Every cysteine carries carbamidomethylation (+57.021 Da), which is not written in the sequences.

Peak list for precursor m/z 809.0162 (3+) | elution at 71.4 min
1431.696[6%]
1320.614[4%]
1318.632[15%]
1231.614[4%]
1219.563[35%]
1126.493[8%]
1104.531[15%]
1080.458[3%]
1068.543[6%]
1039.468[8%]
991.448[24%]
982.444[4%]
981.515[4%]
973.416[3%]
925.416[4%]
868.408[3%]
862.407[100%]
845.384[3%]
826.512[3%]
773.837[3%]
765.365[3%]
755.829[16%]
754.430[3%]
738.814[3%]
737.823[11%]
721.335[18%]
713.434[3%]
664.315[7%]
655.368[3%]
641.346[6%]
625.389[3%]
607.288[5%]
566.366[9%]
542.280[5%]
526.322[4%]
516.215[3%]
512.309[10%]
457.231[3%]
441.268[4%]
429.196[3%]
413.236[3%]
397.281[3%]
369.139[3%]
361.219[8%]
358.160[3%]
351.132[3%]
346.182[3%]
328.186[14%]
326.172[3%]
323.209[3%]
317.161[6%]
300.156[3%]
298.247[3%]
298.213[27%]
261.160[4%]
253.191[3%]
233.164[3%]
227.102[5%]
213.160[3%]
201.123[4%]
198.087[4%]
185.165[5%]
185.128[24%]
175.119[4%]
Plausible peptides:
1) [Delta:H(2)C(2)]-GGGFGGGSSFGGGSGFSGGGFGGGGFGGGR - 0.40
2) none of these - 0.60
Measured neutral mass: 2424.027 Da
Annotation: 175.12 -> y1, 346.18 -> y4, 607.29 -> y7, 664.32 -> y8, 721.34 -> y9, 868.41 -> y10, 925.42 -> y11, 982.44 -> y12, 1039.47 -> y13, 1126.49 -> y14, 737.82 -> y18++, 198.09 -> b3, 516.22 -> b7

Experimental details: organism=Mus musculus. Proteins were cut into peptides with trypsin. For these measurements the instrument was Q Exactive HF and fragmentation was done by HCD.